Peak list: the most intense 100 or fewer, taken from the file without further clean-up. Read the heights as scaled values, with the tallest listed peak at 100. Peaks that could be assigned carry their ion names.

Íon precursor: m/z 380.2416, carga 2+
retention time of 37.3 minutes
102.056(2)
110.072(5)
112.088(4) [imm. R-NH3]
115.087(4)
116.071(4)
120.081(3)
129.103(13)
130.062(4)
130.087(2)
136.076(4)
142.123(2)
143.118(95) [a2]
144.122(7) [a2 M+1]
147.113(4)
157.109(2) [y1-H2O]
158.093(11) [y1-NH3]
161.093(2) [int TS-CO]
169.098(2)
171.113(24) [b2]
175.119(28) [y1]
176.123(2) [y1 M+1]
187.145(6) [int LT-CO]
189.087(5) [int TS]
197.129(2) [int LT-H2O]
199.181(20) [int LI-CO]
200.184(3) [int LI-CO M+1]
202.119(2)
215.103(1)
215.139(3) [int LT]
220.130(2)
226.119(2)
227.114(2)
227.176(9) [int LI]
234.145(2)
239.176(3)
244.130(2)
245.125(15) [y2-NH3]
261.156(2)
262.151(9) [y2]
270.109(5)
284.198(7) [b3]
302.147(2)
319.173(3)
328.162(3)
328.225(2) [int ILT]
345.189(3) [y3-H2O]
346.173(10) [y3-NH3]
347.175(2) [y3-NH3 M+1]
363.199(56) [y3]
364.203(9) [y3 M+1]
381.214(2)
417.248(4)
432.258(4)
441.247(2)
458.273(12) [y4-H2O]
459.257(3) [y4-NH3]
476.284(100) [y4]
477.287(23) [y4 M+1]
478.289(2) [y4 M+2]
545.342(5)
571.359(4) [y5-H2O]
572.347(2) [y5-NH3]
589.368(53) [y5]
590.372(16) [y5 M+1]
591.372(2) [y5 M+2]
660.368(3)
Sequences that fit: {"GLILTSR": "99%"}
Mods: none
Elemental formula: C33H62N10O10
Calculated mass: 758.4650 Da
Bonds covered: 5 of 6
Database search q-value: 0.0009
From protein: protein deglycase (PARK7, F6WPB4)
Protein positions: 169-175
Taxon: Equus caballus
Order not shown by the fragments: G1-L2

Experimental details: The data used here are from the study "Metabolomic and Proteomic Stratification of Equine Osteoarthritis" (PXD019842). Species of origin: Equus caballus. Sample details: material: synovial fluid; extract: ProteoMiner depleted. Protease used: trypsin. The data come from Q Exactive.